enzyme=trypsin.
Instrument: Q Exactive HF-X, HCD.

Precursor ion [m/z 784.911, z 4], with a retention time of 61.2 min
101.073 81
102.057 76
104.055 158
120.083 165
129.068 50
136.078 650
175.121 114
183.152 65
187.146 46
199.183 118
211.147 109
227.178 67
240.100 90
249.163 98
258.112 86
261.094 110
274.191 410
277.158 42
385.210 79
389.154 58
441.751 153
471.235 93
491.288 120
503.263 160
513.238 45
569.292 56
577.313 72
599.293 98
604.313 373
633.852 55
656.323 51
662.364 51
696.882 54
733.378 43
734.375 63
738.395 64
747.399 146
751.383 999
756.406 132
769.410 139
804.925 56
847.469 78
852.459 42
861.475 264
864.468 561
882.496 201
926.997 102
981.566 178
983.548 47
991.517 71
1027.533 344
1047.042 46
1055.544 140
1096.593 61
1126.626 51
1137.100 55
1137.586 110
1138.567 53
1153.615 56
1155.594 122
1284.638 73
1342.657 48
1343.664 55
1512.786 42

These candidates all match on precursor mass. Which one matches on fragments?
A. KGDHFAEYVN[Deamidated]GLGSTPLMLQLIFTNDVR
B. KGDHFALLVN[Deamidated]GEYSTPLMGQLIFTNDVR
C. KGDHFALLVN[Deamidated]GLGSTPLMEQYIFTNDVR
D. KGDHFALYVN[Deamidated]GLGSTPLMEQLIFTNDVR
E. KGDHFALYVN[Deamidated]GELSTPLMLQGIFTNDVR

Answer: C
The matched b and y ions number 7 for A, 16 for B, 26 for C, 9 for D and 9 for E.

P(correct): 98%
Fragment matches: Q immonium = 101.073 | E immonium = 102.057 | M immonium = 104.055 | F immonium = 120.083 | Y immonium = 136.078 | y1 = 175.121 | int. PL-CO = 183.152 | int. LL-CO = 199.183 | int. PL = 211.147 | int. LL = 227.178 | int. EQ-H2O = 240.100 | int. YI-CO = 249.163 | int. EQ = 258.112 | int. ME = 261.094 | y2 = 274.191 | int. YI = 277.158 | b7 2+ = 385.210 | int. MEQ = 389.154 | b8 2+ = 441.751 | int. PLME = 471.235 | b9 2+ = 491.288 | y4 = 503.263 | y9-H2O 2+ = 569.292 | b11 2+ = 577.313 | int. PLMEQ = 599.293 | y5 = 604.313 | b12 2+ = 633.852 | b6 = 656.323 | b13 2+ = 662.364 | b14-H2O 2+ = 696.882 | y6-H2O = 733.378 | b15-H2O 2+ = 747.399 | y6 = 751.383 | b15 2+ = 756.406 | b7 = 769.410 | b17 2+ = 861.475 | y7 = 864.468 | b8 = 882.496 | b18 2+ = 926.997 | b9 = 981.566 | b19 2+ = 991.517 | y8 = 1027.533 | b20-NH3 2+ = 1047.042 | b20 2+ = 1055.544 | b10 = 1096.593 | y9-H2O = 1137.586 | y9-NH3 = 1138.567 | b11 = 1153.615 | y9 = 1155.594 | y10 = 1284.638